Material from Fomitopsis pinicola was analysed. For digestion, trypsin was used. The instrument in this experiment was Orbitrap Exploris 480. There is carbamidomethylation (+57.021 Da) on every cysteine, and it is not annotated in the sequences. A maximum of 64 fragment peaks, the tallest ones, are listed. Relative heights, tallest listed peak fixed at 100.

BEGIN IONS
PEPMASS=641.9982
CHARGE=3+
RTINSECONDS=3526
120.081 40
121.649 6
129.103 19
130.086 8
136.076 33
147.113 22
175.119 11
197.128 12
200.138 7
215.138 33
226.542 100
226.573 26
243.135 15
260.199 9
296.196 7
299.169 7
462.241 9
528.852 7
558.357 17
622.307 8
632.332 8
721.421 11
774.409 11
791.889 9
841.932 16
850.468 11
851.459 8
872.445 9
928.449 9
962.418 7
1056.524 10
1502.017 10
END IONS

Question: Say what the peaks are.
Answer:
147.113,y1 +K
260.199,y2 +I
558.357,y5 +AQV
721.421,y6 +Y
850.468,y7 +E
791.889,y13^2
243.135,b2 +EL
774.409,b6
129.103,y1-H2O
130.086,y1-NH3
928.449,b8-H2O
1056.524,b9-H2O
215.138,a2
299.169,internal AQV
120.081,immonium F
136.076,immonium Y

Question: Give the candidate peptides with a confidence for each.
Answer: ELVFREDGQEYAQVIK, 99%

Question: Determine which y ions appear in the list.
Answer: y1, y2, y5, y6, y7 and y13.

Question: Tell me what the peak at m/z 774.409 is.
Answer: m/z 774.409 corresponds to b6, i.e. the first 6 residues (ELVFRE), charge 1+.